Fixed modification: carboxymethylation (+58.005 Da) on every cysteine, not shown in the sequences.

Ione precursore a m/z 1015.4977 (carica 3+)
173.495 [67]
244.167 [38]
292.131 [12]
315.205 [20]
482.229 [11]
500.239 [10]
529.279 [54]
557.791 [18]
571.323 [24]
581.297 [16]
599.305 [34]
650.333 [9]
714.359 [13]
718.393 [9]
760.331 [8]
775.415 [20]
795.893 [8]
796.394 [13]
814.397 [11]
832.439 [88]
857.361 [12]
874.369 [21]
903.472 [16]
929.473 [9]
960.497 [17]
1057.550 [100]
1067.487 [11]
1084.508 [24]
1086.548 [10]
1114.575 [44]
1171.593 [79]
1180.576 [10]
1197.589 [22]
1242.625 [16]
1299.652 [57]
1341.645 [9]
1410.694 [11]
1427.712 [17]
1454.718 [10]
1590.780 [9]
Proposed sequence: ELEQVCNPIISGLYQGAGGPGAGGFGAQAPK (99%)
PTMs: only the fixed ones; Theoretical neutral mass: 3043.4709 Da; Precursor error: +0.1 ppm; Intensity explained: 89%; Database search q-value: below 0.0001; Neutral mass: 3043.471 Da; Stretches of unproven order: E1-Q4, P8-I9, S11-G12, G26-Q28, P30-K31
Assigned peaks:
244.167	y2
315.205	y3
571.323	y6
718.393	y7
775.415	y8
832.439	y9
903.472	y10
960.497	y11
1057.550	y12
529.279	y12++
1114.575	y13
557.791	y13++
1171.593	y14
1242.625	y15
1299.652	y16
650.333	y16++
1427.712	y17
714.359	y17++
1590.780	y18
795.893	y18++
500.239	b4
599.305	b5
760.331	b6
874.369	b7
1084.508	b9
1197.589	b10
1341.645	b12
1454.718	b13
1410.694	y17-NH3
482.229	b4-H2O
581.297	b5-H2O
1067.487	b9-NH3
1180.576	b10-NH3
292.131	internal-YQ
796.394	y18++ iso1

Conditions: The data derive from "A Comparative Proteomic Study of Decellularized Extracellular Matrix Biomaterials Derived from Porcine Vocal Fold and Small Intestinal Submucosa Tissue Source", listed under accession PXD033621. Source species: Sus scrofa. Sample conditions: material: vocal fold; treatment: native (not decellularized). The protease here was trypsin. MS/MS acquired on Orbitrap Fusion.